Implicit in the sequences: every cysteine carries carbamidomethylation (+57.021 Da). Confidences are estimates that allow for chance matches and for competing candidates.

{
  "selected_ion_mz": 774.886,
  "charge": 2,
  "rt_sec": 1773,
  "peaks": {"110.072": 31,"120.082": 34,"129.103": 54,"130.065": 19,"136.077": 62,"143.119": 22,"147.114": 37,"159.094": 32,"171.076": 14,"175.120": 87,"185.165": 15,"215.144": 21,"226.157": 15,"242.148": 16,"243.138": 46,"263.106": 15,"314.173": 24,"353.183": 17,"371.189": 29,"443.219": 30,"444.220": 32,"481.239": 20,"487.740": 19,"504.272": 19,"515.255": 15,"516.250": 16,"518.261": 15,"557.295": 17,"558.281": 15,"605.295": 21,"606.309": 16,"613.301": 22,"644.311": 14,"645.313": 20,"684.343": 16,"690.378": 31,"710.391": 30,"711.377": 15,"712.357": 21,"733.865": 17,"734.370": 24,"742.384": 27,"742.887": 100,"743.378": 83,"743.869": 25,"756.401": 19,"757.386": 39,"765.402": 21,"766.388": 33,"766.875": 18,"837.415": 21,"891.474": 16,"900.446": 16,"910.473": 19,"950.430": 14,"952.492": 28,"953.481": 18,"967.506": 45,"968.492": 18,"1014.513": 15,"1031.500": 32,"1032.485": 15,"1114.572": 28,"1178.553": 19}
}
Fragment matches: 175.12 -> y1; 504.27 -> y4; 690.38 -> y6; 837.42 -> y7; 487.74 -> y8^2; 1031.50 -> y9; 516.25 -> y9^2; 1178.55 -> y10; 243.14 -> b2; 371.19 -> b3; 518.26 -> b4; 910.47 -> y8-64; 1114.57 -> y10-64; 645.31 -> y11-17^2; 353.18 -> b3-18; 110.07 -> immonium H; 120.08 -> immonium F
Top hit: (+27.99)-TLQFGHM(+15.99)SVTVER (80%); anything else (20%)
Observed mass: 1547.757 Da

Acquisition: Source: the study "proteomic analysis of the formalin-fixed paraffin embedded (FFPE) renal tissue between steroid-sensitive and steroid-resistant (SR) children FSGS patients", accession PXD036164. Biological source: Homo sapiens. Conditions of this sample: material: kidney biopsy, formalin-fixed paraffin-embedded; clinical group: focal segmental glomerulosclerosis (children). Protease for the digest: trypsin. The mass spectrometer used was Q Exactive HF, with HCD as the fragmentation method.